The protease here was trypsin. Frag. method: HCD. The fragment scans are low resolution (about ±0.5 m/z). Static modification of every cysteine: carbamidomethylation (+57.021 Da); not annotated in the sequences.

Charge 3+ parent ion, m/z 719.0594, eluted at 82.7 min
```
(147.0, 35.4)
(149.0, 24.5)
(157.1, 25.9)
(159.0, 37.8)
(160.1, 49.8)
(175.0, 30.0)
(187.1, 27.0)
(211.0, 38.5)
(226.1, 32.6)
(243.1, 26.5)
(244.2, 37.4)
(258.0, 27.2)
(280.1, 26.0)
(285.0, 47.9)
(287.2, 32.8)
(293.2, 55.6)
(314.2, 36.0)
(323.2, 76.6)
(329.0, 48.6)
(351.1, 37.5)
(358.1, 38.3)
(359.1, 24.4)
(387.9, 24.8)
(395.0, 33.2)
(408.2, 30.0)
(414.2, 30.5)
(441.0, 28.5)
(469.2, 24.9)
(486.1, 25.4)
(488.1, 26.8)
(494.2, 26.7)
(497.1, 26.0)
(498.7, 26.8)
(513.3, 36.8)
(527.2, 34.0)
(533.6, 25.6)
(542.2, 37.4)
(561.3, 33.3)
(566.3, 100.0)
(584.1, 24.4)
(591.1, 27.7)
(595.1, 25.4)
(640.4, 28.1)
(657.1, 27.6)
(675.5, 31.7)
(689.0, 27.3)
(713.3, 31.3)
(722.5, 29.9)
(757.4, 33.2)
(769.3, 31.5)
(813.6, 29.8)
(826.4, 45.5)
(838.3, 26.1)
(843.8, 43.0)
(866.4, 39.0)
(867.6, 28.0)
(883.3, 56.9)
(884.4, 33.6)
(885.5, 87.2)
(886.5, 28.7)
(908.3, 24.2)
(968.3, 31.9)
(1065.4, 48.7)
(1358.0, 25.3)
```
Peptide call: CPATEPLGGLSVFIFPPKPK [99%]
Monoisotopic mass: 2154.1547 Da; Precursor mass error: +0.8 ppm; Intensity explained: 27%; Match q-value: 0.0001; Observed mass: 2154.156 Da
Peak annotations:
147.0 → y1
226.1 → y2-H2O
244.2 → y2
258.0 → b2
280.1 → b5++
329.0 → b3
469.2 → y4
498.7 → b10++
542.2 → b11++
566.3 → y5
769.3 → b7
826.4 → y7
843.8 → b16++
883.3 → b9
884.4 → b9 isotope